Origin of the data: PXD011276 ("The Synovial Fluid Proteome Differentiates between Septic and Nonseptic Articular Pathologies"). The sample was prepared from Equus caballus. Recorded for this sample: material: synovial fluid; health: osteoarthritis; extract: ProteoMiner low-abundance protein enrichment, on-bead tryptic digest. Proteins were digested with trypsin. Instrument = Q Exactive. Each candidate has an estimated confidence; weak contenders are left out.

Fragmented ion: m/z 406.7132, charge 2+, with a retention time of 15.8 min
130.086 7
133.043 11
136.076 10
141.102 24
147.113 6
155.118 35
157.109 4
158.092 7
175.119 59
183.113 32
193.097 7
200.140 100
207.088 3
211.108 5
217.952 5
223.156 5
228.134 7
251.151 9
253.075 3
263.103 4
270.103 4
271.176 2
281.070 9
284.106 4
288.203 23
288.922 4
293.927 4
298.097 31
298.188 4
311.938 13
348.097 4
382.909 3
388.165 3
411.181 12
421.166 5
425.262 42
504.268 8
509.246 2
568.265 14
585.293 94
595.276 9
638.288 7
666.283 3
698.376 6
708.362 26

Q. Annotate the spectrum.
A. 175.119 -> y_1, 288.203 -> y_2, 425.262 -> y_3, 585.293 -> y_4, 698.376 -> y_5, 228.134 -> b_3, 388.165 -> b_4, 157.109 -> y_1-H2O, 158.092 -> y_1-NH3, 271.176 -> y_2-NH3, 568.265 -> y_4-NH3, 200.140 -> a_3, 223.156 -> int(HL-CO), 251.151 -> int(HL), 270.103 -> int(C[+57.0215]H-CO), 298.097 -> int(C[+57.0215]H), 411.181 -> int(LC[+57.0215]H), 133.043 -> C(cam) immonium

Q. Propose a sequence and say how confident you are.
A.
1. GGLC[+57.0215]HLR - 0.99

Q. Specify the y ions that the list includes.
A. y1, y2, y3, y4 and y5.

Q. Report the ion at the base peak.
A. At m/z 200.140: a_3, corresponding to the first 3 residues (GGL), charge 1+, minus CO.

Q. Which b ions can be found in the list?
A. b3 and b4.